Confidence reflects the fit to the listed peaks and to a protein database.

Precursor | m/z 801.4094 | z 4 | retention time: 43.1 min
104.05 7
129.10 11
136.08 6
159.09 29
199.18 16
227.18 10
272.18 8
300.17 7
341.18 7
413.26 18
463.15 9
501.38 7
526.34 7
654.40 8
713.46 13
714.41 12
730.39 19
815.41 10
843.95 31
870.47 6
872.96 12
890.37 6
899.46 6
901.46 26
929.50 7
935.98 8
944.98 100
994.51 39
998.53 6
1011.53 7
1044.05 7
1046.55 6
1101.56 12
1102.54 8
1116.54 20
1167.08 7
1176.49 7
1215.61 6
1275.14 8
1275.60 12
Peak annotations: 501.38 [y4]; 713.46 [y6]; 714.41 [y13++]; 843.95 [y16++]; 901.46 [y17++]; 944.98 [y18++]; 994.51 [y19++]; 1044.05 [y20++]; 1101.56 [y21++]; 1167.08 [y22++]; 227.18 [b2]; 413.26 [b3]; 526.34 [b4]; 654.40 [b5]; 870.47 [b7]; 1116.54 [b9]; 1215.61 [b10]; 129.10 [y1-H2O]; 935.98 [y18-H2O++]; 199.18 [a2]; 272.18 [int. LW-CO]; 300.17 [int. LW]; 341.18 [int. PDK]; 463.15 [int. SEMD]; 104.05 [M immonium]; 159.09 [W immonium]
Sequence: LLWLQSEMDVVSDGSDGDRLAAMPDKILK
ID confidence: 99%
Mods: none; Formula: C139H228N36O46S2; Mass error: +1.1 ppm; Bond coverage: 14 of 28; Order not fixed by the main ion series: S6-E7, G14-D16, G17-M23, P24-D25, K26-K29

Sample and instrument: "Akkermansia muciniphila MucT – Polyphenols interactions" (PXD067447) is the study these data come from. Sample: Akkermansia muciniphila ATCC BAA-835. The sample: strain: MucT (ATCC BAA-835); material: cells; medium: basal medium; treatment: vehicle control; time: 12 h. The digesting enzyme was trypsin. Mass spectrometer Orbitrap Exploris 480, fragmentation HCD.